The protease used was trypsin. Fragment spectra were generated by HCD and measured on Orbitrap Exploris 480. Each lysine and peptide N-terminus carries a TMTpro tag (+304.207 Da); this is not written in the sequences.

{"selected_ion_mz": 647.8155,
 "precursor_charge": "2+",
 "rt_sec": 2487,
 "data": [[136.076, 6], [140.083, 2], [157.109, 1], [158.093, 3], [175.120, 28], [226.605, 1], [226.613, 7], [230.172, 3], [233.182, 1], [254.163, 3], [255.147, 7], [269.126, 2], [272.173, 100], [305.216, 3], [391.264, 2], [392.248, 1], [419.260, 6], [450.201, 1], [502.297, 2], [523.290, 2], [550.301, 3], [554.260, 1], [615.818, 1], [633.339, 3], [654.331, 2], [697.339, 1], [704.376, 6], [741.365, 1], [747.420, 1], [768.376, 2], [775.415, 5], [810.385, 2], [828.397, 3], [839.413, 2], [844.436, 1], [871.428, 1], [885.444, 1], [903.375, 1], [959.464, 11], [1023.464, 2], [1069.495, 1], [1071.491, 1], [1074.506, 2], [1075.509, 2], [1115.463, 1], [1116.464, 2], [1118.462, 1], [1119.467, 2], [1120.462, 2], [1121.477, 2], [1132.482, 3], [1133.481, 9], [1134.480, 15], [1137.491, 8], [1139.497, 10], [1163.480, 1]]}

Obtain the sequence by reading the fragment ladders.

Precursor m/z 647.8155 at 2+ works out to 1293.616 Da neutral mass.

The y-ion series, read from the C-terminus, with a start of 19.018 (water plus a proton):
y1 175.120: +156.102 = R
y? 554.260: +379.140 = an open gap
y? 903.375: +349.115 = an open gap
From the last y ion up to MH+: 391.25 = S with the terminal +304.21

b fragments, read from the N-terminus, starting with one proton (1.007):
b1 392.248: +391.241 = S with the terminal +304.21
b2 523.290: +131.042 = M
b3 654.331: +131.041 = M
b4 741.365: +87.034 = S
b5 828.397: +87.032 = S
End of the b ladder to MH+ - H2O: 448.22 = an open gap

Across the two ladders, b 828.397 to the complement of y 175.120: 292.11 = a gap consistent with E + Y

From these steps alone: SMMSS<292.11>R.

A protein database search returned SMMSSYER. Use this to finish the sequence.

292.11 Da is YE, whose residues add up to 292.106.
Whole peptide: calculated 1293.602 Da, measured 1293.616.

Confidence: 99%
Fragment matches:
Imm-Y 136.076
y(1)-H2O 157.109
y(1)-NH3 158.093
y(1) 175.120
tag ion 305.216
b(1) 392.248
y(3)-NH3 450.201
b(2) 523.290
y(4) 554.260
b(3) 654.331
b(4) 741.365
b(5)-H2O 810.385
b(5) 828.397
y(7) 903.375